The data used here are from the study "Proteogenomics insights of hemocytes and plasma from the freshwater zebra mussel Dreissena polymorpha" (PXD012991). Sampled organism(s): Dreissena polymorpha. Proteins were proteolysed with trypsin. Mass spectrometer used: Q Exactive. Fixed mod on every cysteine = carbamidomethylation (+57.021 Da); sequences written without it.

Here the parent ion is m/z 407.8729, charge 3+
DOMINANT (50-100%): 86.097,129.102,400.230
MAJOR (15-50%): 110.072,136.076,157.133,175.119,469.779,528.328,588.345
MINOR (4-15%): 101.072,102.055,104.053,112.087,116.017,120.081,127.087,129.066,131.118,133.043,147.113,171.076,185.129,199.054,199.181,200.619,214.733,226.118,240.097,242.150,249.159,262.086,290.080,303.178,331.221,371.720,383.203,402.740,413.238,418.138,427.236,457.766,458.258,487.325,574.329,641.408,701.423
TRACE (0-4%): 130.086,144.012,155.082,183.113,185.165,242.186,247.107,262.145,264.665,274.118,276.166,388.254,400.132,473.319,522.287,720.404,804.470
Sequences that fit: {"CEQYLKPQR": 0.99}
Elemental formula: C52H84N16O16S
Calculated mass: 1220.5972 Da
Intensity explained: 52%
Protein: Coatomer WD associated region domain-containing protein (DPMN_161814, A0A9D4END0)
Position in protein: 476-484
Organism: Dreissena polymorpha
Neutral mass: 1220.597 Da
Order not shown by the fragments: C1-E2
Marked peaks:
- 86.097: immonium L/I
- 400.230: y3
- 175.119: y1
- 136.076: immonium Y
- 528.328: y4
- 133.043: a1
- 458.258: y7-NH3^2
- 641.408: y5
- 101.072: immonium Q
- 290.080: b2
- 418.138: b3
- 200.619: y3^2
- 226.118: internal-PQ
- 102.055: immonium E
- 402.740: y6^2
- 112.087: immonium R-NH3
- 383.203: y3-NH3
- 303.178: y2
- 262.086: a2
- 804.470: y6
- 264.665: y4^2
- 400.132: b3-H2O
- 522.287: y8-H2O^2
- 242.186: internal-LK